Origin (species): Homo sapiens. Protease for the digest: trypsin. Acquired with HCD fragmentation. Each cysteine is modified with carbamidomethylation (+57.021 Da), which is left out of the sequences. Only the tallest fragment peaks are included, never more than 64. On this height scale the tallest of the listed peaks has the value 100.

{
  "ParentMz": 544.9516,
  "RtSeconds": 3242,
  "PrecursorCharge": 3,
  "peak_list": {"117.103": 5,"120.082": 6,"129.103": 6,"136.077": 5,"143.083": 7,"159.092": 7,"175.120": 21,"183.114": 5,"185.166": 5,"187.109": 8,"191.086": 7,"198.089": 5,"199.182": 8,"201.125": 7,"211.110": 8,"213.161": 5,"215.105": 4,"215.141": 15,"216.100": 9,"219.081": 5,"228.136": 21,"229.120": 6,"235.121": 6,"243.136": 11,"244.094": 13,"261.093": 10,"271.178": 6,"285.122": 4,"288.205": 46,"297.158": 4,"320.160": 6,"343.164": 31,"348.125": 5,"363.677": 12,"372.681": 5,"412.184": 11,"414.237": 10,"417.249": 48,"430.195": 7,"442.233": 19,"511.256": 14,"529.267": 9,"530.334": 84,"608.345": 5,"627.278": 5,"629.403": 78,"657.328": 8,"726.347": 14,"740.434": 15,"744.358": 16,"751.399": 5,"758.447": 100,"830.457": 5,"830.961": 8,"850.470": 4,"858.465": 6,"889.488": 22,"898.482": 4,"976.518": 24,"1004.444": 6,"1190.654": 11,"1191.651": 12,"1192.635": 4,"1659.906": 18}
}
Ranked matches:
#1 VQN(+0.98)VSQSMEVLELR (high, 90%)
#2 VQ(+0.98)NVSQSMEVLELR (very low, 5%)
These differ only in where the modification sits.
Monoisotopic mass: 1631.8189 Da
Mass error: +8.6 ppm
Share of listed intensity explained: 79%
Fragment annotation (best match): y6 at 758.447; y4 at 530.334; y5 at 629.403; y3 at 417.249; y2 at 288.205; b3 at 343.164; y8 at 976.518; y7 at 889.488; b2 at 228.136; y1 at 175.120; b4 at 442.233; b7 at 744.358; int(LE-CO) at 215.141; y6-H2O at 740.434; b5-H2O at 511.256; b7-H2O at 726.347; int(QN(+0.98)) at 244.094; int(LE) at 243.136; int(ME) at 261.093; a4 at 414.237; b5 at 529.267; int(SQ) at 216.100; b2-NH3 at 211.110; int(VS) at 187.109; b6 at 657.328; int(QN(+0.98)VS) at 430.195; int(EV-CO) at 201.125; int(SM-CO) at 191.086; b9 at 1004.444; y2-NH3 at 271.178; int(EV) at 229.120; int(VL) at 213.161; int(SM) at 219.081; int(VL-CO) at 185.166; int(SQ-H2O) at 198.089; int(SME) at 348.125; int(N(+0.98)V) at 215.105